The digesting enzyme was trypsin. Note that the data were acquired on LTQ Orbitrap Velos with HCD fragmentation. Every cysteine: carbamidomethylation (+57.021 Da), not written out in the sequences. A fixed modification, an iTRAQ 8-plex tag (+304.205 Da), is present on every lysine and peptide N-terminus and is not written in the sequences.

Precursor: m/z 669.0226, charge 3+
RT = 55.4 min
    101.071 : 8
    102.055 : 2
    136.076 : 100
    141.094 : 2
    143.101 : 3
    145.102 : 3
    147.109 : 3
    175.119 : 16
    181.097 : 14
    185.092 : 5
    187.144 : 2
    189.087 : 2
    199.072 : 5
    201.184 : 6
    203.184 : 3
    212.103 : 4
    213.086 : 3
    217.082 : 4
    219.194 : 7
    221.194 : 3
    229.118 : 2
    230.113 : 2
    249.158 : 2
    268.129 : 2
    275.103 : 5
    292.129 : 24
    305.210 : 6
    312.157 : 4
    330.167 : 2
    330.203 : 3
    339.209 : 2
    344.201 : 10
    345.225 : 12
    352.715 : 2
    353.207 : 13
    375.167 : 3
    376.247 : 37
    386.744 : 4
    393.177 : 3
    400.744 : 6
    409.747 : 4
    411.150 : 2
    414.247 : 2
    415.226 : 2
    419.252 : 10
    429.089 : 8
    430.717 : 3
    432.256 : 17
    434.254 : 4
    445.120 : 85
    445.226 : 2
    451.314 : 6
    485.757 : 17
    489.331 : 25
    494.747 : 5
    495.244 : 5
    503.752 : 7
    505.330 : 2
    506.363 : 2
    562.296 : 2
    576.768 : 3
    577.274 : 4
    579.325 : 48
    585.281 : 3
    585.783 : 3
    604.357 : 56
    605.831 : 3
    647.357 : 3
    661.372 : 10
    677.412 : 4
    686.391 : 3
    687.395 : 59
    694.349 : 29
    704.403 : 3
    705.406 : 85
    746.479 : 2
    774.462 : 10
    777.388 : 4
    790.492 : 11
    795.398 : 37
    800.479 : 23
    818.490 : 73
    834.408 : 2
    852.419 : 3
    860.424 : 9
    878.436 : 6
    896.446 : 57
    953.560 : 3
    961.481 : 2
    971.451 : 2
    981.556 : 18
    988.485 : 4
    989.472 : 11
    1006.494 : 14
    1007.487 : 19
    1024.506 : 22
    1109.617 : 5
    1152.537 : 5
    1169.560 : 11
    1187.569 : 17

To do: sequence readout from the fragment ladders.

Converting the precursor at m/z 669.0226 (3+) to neutral mass gives 2004.046 Da.

y-ion ladder, read starting at the C-terminus, from H2O plus a proton (19.018):
y1 175.119: +156.101 = R
y3 345.225: +170.106 = tentatively A + V, or G + L/I, order unknown
y4 432.256: +87.031 = S
y5 579.325: +147.069 = F
y6 694.349: +115.024 = D
y7 795.398: +101.049 = T
y8 896.446: +101.048 = T
y9 1024.506: +128.060 = Q
y10 1187.569: +163.063 = Y
Subtracting the last y ion from MH+: 817.48 = residues not identified by this step

Stepping through the b ions from the N-terminus, beginning from a proton (1.007):
b1 376.247: +375.240 = A with the terminal +304.21
b2 489.331: +113.084 = L/I
b3 604.357: +115.026 = D
b4 705.406: +101.049 = T
b5 818.490: +113.084 = L/I
b6 981.556: +163.066 = Y
b7 1109.617: +128.061 = Q

These steps get as far as ALDTLYQTTDFS[gap 170.106]R, leaving the gaps open. L = Leu or Ile.

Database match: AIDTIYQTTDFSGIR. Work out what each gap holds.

The gap of 170.106 is GI, calculated 170.106.
Whole peptide: calculated 2004.047 Da, measured 2004.046.

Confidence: 0.99
What each peak is: 101.071 is immonium Q, 136.076 is immonium Y, 175.119 is y1, 189.087 is DT-CO internal, 199.072 is DT-H2O internal, 212.103 is QT-H2O internal, 217.082 is DT internal, 229.118 is ID internal, 230.113 is QT internal, 292.129 is YQ internal, 305.210 is whole tag, 312.157 is IDT-H2O internal, 330.167 is IDT internal, 345.225 is y3, 375.167 is YQT-H2O internal, 376.247 is b1, 393.177 is YQT internal, 414.247 is y4-H2O, 415.226 is y4-NH3, 432.256 is y4, 489.331 is b2, 503.752 is y9-H2O 2+, 562.296 is y5-NH3, 579.325 is y5, 585.281 is y10-H2O 2+, 585.783 is y10-H2O 2+ isotope, 604.357 is b3, 677.412 is a4, 687.395 is b4-H2O, 694.349 is y6, 705.406 is b4, 777.388 is y7-H2O, 790.492 is a5, 795.398 is y7, 800.479 is b5-H2O, 818.490 is b5, 878.436 is y8-H2O, 896.446 is y8, 953.560 is a6, 981.556 is b6, 1006.494 is y9-H2O, 1007.487 is y9-NH3, 1024.506 is y9, 1109.617 is b7, 1169.560 is y10-H2O, 1187.569 is y10